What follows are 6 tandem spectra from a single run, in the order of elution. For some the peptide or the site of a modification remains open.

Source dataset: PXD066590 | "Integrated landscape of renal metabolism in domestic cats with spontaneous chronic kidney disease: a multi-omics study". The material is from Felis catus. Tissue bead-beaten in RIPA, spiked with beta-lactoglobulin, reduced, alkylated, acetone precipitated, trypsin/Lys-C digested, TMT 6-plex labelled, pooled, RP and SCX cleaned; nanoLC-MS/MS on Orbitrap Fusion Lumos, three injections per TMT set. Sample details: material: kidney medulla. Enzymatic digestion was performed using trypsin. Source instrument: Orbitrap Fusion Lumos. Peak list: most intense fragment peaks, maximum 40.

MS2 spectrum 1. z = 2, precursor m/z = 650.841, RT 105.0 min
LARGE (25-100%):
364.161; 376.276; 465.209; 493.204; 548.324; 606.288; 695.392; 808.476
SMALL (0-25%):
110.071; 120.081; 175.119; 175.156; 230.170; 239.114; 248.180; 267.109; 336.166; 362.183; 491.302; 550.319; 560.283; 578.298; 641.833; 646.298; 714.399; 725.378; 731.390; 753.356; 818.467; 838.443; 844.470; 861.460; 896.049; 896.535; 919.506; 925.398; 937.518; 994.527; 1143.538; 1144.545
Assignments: 120.081 (F immonium), 230.170 (cleaved tag), 376.276 (y(1)), 491.302 (y(2)), 548.324 (y(3)), 606.288 (b(7)), 641.833 (precursor-H2O++), 695.392 (y(4)), 753.356 (b(8)), 925.398 (b(10))
Candidates:
1) SFASAAAFGDK[+229.1629]	25%
Observed mass: 1299.667 Da

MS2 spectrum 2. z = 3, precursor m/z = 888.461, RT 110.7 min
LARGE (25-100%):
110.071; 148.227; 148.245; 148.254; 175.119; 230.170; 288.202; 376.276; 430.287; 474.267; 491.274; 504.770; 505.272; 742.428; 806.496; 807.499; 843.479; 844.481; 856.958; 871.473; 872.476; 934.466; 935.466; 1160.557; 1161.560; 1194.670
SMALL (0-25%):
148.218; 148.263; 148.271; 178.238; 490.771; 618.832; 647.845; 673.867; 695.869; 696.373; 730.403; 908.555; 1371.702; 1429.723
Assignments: 110.071 (H immonium), 175.119 (y(1)), 230.170 (cleaved tag), 288.202 (y(2)), 430.287 (b(2)), 474.267 (y(4)), 504.770 (b(7)++), 505.272 (b(7)++ 13C), 742.428 (b(5)), 843.479 (a(6)), 844.481 (a(6) 13C), 871.473 (b(6)), 872.476 (b(6) 13C), 934.466 (y(8)), 935.466 (y(8) 13C), 1160.557 (y(10)), 1161.560 (y(10) 13C)
Candidates:
1) [+229.1629]-VTPSQEHLNGPLPEPFTN[+0.9840]GEIR as its M+1 isotope	70%
Observed mass: 2662.361 Da (M+1 peak)

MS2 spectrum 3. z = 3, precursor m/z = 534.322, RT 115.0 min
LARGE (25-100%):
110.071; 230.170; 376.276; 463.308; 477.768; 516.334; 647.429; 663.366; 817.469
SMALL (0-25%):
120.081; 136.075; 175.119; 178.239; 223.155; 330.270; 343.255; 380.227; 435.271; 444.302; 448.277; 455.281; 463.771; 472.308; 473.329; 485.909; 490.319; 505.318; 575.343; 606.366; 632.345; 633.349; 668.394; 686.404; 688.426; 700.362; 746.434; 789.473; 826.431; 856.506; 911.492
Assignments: 110.071 (H immonium), 223.155 (y(2)-H2O++), 230.170 (cleaved tag), 343.255 (b(1)), 376.276 (y(1)), 444.302 (b(2)), 463.308 (y(2)), 477.768 (b(6)++), 516.334 (y(3)-H2O), 575.343 (b(3)), 647.429 (y(4)), 688.426 (b(4)), 789.473 (a(5)), 817.469 (b(5))
Candidates:
1) [+229.1629]-LTMLEHLASK[+229.1629]	99%
Matched intensity: 65%
Protein match: Glucosidase II alpha subunit (GANAB, A0ABI8ARR4)
Residues: 450-459
Taxon: Felis catus
Observed mass: 1599.944 Da

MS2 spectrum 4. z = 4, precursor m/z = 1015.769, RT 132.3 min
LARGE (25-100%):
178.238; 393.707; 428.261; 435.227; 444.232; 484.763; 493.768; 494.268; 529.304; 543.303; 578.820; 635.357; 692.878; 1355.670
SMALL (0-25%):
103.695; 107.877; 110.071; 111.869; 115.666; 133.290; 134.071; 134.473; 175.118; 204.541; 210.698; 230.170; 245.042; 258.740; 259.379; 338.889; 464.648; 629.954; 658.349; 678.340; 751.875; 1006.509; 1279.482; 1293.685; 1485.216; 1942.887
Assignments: 110.071 (H immonium), 175.118 (y(1)), 230.170 (cleaved tag), 393.707 (b(4)++), 435.227 (b(5)-H2O++), 444.232 (b(5)++), 484.763 (b(6)-H2O++), 493.768 (b(6)++), 494.268 (b(6)++ 13C), 543.303 (b(7)++), 578.820 (b(8)++), 635.357 (b(9)++), 658.349 (b(3)), 678.340 (y(12)++), 692.878 (b(10)++), 751.875 (y(13)++), 1355.670 (y(12))
Candidates:
1) [+229.1629]-YQHQTVVAIDLAGDETIQGSSLFPGHVQAYEEAVR as its M+2 isotope	90%
Matched intensity: 63%
Protein match: Adenosine deaminase (ADA, A0ABI7YI20)
Residues: 172-206
Taxon: Felis catus
Observed mass: 4059.047 Da (M+2 peak)

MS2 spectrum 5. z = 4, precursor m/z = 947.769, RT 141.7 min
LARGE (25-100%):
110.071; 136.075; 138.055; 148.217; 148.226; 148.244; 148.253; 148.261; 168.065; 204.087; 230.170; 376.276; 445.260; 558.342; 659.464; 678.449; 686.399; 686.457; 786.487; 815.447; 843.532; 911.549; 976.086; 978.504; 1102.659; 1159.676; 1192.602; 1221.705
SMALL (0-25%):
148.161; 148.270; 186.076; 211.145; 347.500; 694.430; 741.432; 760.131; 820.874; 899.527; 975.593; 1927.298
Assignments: 110.071 (H immonium), 136.075 (Y immonium), 230.170 (cleaved tag), 445.260 (b(2)), 558.342 (b(3)), 686.399 (b(4)), 686.457 (y(6)), 694.430 (y(10)++), 786.487 (y(12)++), 815.447 (b(5)), 911.549 (y(14)++), 975.593 (y(15)++), 976.086 (y(15)++ 13C), 978.504 (b(6)), 1192.602 (b(8))
Candidates:
1) [+229.1629]-SQIQEYVDYN[+0.9840]GGPGVQHIALK[+229.1629]TQDIITAIR as its M+1 isotope	40%
2) [+229.1629]-SQIQEYVDYNGGPGVQ[+0.9840]HIALK[+229.1629]TQDIITAIR as its M+1 isotope	35%
3) [+229.1629]-SQIQEYVDYNGGPGVQHIALK[+229.1629]TQDIITAIR as its M+2 isotope	10%
The extra dalton could be deamidation or an isotope peak.
Protein match: 4-hydroxyphenylpyruvate dioxygenase (HPD, A0ABI7Z1G3)
Residues: 250-279
Taxon: Felis catus
Observed mass: 3787.047 Da (M+1 peak)

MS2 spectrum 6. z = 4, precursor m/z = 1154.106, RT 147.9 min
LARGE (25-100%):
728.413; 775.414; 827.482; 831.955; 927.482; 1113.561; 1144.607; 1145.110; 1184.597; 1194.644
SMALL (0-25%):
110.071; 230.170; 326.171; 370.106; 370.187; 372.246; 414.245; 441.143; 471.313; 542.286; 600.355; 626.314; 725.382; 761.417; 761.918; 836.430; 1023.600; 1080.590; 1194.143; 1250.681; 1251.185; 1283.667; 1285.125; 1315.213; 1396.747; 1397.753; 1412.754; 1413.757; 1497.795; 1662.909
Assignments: 110.071 (H immonium), 230.170 (cleaved tag), 326.171 (int PVE), 372.246 (b(2)), 471.313 (b(3)), 542.286 (y(4)), 600.355 (b(4)), 626.314 (int PLSQAE), 728.413 (b(5)), 775.414 (b(12)++), 827.482 (b(6)), 831.955 (b(13)++), 927.482 (y(8)), 1023.600 (b(8)), 1113.561 (y(9)), 1144.607 (b(19)++), 1145.110 (b(19)++ 13C), 1184.597 (y(10)), 1194.143 (b(20)++), 1194.644 (b(20)++ 13C), 1250.681 (b(21)++), 1251.185 (b(21)++ 13C), 1283.667 (y(11)), 1396.747 (y(12)), 1397.753 (y(12) 13C), 1412.754 (b(11)), 1413.757 (b(11) 13C), 1497.795 (y(13)), 1662.909 (b(13))
Candidates:
1) [+229.1629]-AAVEQVPVEPYHIPLSQAEVIQEGSDVTLVAWGTQVHVMR as its M+1 isotope	85%
Matched intensity: 85%
Protein match: 3-methyl-2-oxobutanoate dehydrogenase (2-methylpropanoyl-transferring) (BCKDHB, A0ABI7XGS7)
Residues: 282-321
Taxon: Felis catus
Observed mass: 4612.395 Da (M+1 peak)